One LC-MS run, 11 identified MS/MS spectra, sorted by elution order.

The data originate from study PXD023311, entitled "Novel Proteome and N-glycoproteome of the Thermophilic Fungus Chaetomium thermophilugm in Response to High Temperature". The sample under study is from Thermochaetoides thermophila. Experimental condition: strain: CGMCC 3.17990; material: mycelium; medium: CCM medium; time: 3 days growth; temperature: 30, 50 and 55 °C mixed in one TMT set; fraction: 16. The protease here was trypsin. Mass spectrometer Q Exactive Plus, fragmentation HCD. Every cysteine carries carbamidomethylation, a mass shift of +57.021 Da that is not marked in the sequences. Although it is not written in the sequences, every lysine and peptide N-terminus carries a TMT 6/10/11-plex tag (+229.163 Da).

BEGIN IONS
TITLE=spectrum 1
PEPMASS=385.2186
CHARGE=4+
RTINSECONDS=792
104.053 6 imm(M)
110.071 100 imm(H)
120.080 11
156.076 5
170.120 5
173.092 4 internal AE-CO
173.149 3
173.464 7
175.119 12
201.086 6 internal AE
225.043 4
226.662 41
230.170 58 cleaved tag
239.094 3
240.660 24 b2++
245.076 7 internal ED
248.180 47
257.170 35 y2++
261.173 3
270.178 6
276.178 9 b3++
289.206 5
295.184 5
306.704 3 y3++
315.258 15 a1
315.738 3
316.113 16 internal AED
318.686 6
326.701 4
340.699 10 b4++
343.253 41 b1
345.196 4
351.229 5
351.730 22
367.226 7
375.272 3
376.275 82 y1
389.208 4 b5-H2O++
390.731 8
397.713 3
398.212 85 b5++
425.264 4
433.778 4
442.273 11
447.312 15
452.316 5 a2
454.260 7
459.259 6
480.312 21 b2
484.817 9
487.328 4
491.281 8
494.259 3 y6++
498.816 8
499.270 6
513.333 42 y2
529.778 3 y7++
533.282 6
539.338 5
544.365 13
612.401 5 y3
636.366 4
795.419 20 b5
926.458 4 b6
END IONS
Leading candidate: LHAEDMVHK - almost certain
Mods: only the fixed ones; Monoisotopic mass: 1536.8488 Da; Precursor error: -2.3 ppm; Precursor neutral mass: 1536.845 Da

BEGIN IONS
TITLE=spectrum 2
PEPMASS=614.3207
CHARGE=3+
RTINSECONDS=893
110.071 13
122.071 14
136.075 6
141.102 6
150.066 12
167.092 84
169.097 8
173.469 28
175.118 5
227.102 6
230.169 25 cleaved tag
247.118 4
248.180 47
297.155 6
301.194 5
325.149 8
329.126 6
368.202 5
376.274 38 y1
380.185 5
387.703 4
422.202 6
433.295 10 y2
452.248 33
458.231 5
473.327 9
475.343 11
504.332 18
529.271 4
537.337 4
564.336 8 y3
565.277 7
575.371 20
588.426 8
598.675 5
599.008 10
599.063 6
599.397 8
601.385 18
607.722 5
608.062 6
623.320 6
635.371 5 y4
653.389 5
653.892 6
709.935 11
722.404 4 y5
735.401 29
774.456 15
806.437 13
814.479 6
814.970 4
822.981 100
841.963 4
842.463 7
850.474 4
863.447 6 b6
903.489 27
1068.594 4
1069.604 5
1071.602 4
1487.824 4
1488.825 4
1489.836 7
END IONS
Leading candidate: LTNM[+15.9949]SAQQSAMGK - highly likely
Mods: oxidation on M4; Monoisotopic mass: 1839.9588 Da; Precursor error: -10.1 ppm; Precursor neutral mass: 1839.940 Da

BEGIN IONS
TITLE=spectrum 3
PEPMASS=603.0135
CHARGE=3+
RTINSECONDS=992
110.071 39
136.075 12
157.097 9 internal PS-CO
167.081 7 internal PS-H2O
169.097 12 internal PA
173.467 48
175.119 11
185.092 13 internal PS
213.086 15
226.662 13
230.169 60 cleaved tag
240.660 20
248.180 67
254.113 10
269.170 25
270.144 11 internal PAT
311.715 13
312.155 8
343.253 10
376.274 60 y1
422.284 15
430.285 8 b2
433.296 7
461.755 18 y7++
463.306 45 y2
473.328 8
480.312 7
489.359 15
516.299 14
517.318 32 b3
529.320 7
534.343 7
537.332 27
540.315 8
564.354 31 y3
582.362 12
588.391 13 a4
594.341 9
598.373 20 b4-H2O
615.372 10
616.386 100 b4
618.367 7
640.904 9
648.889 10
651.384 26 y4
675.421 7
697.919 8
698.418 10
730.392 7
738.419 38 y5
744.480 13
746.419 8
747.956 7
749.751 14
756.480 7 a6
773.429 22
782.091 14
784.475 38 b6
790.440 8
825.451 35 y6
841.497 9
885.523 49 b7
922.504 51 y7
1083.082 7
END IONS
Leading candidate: SISVPATPSSSTSK - almost certain
Mods: only the fixed ones; Monoisotopic mass: 1806.0140 Da; Precursor error: +2.6 ppm; Precursor neutral mass: 1806.019 Da

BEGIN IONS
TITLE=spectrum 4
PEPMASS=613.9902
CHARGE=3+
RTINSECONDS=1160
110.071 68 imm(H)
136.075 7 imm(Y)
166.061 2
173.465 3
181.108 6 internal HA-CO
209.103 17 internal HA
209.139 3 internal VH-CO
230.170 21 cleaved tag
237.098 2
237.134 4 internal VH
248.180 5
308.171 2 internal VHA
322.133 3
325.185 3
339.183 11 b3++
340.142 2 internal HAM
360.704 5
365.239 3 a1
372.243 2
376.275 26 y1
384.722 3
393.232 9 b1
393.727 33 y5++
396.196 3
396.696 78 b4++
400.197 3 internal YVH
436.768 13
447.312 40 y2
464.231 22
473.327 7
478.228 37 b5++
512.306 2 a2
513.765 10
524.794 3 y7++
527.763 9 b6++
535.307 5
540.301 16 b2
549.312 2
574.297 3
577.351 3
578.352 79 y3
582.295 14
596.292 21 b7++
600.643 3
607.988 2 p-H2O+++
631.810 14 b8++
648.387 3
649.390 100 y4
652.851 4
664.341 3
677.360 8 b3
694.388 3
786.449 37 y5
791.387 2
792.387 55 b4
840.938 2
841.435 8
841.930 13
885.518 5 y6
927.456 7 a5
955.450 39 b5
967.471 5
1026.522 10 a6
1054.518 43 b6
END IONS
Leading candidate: YFHDYVHAMAK - almost certain
Mods: only the fixed ones; Monoisotopic mass: 1838.9544 Da; Precursor error: -3.0 ppm; Precursor neutral mass: 1838.949 Da

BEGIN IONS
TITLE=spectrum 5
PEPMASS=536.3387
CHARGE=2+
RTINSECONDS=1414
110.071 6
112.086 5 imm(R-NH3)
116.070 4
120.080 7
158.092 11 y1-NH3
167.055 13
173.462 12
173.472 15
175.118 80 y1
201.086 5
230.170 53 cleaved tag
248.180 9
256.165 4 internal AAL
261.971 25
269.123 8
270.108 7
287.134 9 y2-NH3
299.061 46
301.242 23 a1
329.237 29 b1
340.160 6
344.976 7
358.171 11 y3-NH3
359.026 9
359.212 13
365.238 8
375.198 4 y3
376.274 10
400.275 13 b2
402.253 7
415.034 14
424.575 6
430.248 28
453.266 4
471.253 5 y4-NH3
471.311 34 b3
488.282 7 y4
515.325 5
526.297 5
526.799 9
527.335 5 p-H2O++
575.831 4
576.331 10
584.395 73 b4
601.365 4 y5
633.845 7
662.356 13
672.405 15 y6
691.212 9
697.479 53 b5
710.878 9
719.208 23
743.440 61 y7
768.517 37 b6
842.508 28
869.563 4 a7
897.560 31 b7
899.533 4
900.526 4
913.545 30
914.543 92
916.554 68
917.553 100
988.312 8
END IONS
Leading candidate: VAALLAER - almost certain
Mods: only the fixed ones; Monoisotopic mass: 1070.6651 Da; Precursor error: -2.1 ppm; Precursor neutral mass: 1070.663 Da

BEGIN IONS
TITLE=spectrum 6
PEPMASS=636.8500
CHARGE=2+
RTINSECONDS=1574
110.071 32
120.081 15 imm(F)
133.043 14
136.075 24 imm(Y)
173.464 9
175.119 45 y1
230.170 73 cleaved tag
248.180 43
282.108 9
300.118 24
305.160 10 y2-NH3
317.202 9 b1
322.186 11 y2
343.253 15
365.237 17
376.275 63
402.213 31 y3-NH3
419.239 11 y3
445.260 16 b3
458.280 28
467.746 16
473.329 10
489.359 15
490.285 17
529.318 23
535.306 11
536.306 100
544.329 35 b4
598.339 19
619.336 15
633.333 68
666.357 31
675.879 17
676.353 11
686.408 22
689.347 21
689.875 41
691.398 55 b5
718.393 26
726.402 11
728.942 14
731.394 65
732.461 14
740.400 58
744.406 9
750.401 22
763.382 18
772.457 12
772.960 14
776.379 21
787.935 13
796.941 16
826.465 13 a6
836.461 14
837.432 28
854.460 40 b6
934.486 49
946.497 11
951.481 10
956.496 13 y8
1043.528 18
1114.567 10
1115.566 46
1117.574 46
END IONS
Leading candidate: SGAVFYPFR - almost certain
Mods: only the fixed ones; Monoisotopic mass: 1271.6865 Da; Precursor error: -0.9 ppm; Precursor neutral mass: 1271.685 Da

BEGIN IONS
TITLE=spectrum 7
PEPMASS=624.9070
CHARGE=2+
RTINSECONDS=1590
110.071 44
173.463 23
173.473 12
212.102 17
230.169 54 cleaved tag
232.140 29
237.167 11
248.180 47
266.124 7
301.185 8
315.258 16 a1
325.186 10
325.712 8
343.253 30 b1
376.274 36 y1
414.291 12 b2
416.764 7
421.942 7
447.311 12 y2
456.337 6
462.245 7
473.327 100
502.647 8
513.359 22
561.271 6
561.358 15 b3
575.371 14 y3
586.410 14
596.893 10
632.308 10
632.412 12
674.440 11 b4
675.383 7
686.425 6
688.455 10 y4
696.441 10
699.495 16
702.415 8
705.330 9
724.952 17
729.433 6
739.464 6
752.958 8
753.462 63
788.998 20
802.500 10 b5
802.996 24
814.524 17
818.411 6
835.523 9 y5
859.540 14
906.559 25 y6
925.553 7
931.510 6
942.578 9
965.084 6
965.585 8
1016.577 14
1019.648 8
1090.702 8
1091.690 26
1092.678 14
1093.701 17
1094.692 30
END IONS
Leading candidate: IAFLQAK - almost certain
Mods: only the fixed ones; Monoisotopic mass: 1247.8007 Da; Precursor error: -1.0 ppm; Precursor neutral mass: 1247.799 Da

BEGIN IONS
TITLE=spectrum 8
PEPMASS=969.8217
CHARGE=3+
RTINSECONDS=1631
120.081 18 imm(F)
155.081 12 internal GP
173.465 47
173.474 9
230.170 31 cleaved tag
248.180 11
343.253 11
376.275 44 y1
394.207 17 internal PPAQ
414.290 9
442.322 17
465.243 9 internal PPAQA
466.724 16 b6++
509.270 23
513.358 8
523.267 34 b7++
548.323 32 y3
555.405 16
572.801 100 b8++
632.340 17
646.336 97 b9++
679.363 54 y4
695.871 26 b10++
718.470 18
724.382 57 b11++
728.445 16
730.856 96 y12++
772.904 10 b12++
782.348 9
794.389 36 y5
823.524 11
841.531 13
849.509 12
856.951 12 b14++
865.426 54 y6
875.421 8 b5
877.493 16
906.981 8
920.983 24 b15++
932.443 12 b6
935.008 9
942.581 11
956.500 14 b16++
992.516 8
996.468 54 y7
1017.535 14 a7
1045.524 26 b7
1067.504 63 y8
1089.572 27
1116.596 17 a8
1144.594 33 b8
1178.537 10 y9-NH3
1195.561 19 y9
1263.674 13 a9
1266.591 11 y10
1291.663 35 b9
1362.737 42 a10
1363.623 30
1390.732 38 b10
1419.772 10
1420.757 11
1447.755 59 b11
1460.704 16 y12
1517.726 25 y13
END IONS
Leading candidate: RCEEAGIVFVGPPAQAMADMGDK - almost certain
Mods: only the fixed ones; Monoisotopic mass: 2906.4495 Da; Precursor error: -2.1 ppm; Precursor neutral mass: 2906.443 Da

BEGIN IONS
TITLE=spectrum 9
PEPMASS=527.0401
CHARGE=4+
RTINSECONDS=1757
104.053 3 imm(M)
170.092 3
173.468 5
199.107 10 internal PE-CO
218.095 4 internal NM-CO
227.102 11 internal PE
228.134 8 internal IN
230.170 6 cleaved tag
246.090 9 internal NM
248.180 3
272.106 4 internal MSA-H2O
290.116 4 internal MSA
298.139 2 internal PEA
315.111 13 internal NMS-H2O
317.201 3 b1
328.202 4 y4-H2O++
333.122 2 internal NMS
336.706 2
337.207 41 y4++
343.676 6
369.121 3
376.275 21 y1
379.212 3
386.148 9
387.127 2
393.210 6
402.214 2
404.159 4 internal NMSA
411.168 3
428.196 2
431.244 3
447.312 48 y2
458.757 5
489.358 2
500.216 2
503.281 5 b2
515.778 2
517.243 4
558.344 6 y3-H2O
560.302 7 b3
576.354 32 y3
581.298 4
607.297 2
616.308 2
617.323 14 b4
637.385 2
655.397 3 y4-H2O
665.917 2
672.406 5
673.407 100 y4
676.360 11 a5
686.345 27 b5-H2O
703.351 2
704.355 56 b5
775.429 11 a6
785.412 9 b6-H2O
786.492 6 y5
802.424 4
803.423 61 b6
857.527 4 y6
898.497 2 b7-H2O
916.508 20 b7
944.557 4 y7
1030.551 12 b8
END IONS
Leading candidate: SWGGSVINMSALPEAK - almost certain
Mods: only the fixed ones; Monoisotopic mass: 2104.1393 Da; Precursor error: -3.8 ppm; Precursor neutral mass: 2104.131 Da

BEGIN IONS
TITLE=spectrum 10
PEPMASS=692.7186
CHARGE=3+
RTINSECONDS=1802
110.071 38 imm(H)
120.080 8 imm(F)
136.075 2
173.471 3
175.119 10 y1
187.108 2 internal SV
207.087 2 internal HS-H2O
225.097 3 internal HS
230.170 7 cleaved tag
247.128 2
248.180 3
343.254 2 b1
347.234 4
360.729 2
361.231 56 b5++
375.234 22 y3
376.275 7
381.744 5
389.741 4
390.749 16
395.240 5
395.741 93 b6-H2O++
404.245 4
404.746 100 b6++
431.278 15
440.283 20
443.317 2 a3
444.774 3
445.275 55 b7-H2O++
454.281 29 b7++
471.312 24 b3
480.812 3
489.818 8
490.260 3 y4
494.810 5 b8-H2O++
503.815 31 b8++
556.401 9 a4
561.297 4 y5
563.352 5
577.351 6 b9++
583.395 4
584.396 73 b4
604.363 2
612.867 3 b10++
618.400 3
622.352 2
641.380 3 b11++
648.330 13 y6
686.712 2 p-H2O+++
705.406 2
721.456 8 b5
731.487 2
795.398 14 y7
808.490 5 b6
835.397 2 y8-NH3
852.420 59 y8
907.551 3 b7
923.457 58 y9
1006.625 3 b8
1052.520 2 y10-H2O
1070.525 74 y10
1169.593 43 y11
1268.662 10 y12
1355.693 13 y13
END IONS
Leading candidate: IGAIHSVVFAGFSADSLR - almost certain
Mods: only the fixed ones; Monoisotopic mass: 2075.1367 Da; Precursor error: -1.3 ppm; Precursor neutral mass: 2075.134 Da

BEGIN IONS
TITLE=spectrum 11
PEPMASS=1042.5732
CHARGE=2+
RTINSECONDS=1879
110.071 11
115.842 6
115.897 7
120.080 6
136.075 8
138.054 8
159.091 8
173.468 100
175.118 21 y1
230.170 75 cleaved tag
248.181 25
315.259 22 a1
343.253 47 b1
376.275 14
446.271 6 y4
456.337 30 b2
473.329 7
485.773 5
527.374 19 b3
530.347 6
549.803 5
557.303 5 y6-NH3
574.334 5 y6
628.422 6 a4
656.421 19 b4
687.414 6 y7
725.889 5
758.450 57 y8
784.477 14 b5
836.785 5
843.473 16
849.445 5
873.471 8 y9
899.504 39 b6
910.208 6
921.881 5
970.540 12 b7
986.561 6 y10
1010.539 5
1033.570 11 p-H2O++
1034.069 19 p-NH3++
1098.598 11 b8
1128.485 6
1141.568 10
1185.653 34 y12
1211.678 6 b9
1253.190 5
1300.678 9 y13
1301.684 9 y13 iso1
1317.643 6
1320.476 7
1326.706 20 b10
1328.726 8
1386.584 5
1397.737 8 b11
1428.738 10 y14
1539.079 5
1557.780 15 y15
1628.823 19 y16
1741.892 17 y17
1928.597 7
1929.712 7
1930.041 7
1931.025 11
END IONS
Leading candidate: ILAEQDAQLDALGASIAR - highly likely
Mods: only the fixed ones; Monoisotopic mass: 2083.1476 Da; Precursor error: -7.6 ppm; Precursor neutral mass: 2083.132 Da